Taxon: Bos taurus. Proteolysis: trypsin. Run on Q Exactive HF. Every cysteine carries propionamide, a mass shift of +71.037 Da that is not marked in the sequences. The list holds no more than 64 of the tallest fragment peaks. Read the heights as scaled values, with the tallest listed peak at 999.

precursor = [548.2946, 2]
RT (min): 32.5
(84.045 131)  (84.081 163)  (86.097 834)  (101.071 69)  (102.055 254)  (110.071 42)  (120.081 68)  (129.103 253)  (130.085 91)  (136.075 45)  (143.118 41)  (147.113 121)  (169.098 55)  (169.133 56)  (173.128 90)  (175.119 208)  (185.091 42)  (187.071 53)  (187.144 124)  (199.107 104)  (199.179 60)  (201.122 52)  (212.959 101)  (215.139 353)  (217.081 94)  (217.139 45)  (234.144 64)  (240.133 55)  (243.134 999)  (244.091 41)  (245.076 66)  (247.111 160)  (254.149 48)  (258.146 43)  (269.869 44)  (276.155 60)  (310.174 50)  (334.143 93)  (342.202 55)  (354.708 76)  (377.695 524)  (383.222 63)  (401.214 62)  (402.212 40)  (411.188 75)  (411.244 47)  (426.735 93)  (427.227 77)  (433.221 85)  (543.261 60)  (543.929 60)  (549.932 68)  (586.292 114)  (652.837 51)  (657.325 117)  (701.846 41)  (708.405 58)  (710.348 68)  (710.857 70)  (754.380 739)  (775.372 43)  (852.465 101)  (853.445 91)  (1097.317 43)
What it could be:
1. LEVPAGQPER, secure, 99%
Modified residues: none; Monoisotopic mass: 1094.5720 Da; Matched intensity: 57%; Bond coverage: 6 of 9; From protein: Ubiquitin like modifier activating enzyme 7 (UBA7, F6Q4D3); Protein positions: 912-921; Organism: Bos taurus; Precursor neutral mass: 1094.575 Da; Residues whose order the peaks leave open: L1-E2, G6-Q7, P8-E9
Fragment matches: 84.045 = imm(E-H2O), 86.097 = imm(L/I), 101.071 = imm(Q), 102.055 = imm(E), 169.098 = internal-PA, 175.119 = y1, 215.139 = a2, 243.134 = b2, 342.202 = b3, 377.695 = y7²⁺, 401.214 = y3, 427.227 = y8²⁺, 586.292 = y5, 657.325 = y6, 754.380 = y7, 853.445 = y8